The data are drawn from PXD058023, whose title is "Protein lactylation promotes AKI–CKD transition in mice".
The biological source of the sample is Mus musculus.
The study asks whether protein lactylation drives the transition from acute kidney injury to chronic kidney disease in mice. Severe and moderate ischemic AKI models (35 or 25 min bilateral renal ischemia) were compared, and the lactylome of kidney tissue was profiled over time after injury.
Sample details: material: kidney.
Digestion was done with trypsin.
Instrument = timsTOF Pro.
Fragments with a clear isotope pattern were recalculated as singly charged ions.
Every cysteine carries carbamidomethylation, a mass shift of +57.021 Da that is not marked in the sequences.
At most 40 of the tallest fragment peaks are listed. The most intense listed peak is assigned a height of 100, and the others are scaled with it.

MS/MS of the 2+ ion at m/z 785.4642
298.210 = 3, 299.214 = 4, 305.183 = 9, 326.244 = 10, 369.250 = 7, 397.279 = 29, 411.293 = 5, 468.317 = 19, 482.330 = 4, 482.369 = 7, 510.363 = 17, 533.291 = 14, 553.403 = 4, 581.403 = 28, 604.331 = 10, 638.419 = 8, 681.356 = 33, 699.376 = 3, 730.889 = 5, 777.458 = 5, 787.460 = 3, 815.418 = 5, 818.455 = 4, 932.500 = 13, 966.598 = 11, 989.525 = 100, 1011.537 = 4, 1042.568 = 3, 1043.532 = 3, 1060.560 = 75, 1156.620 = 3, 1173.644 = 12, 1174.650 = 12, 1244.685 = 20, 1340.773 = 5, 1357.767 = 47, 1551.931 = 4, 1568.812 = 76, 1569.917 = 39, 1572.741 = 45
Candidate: IVIALAGNK[hydroxyisobutyryl]ADLASK - 90%
Cleavages seen: 10 of 14 | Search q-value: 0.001 | Protein: Ras-related protein Rab-5C (Rab5c, P35278) | Location: 127-141 | Species: Mus musculus | Measured neutral mass: 1568.914 Da | Termini: one end was not made by the enzyme | Order not shown by the fragments: I1-V2, D11-L12, A13-K15
Annotation: 989.525: y9, 1060.560: y10, 1357.767: y13, 1569.917: p, 397.279: b4, 581.403: b6, 1244.685: y12, 510.363: b5, 533.291: y5, 932.500: y8, 1174.650: y11 M+1, 1173.644: y11, 966.598: b9, 326.244: b3, 604.331: y6, 305.183: y3, 638.419: b7, 482.369: a5, 369.250: internal IALA, 818.455: y7, 553.403: a6, 298.210: internal IAL, 1156.620: y11-NH3, 1043.532: y10-NH3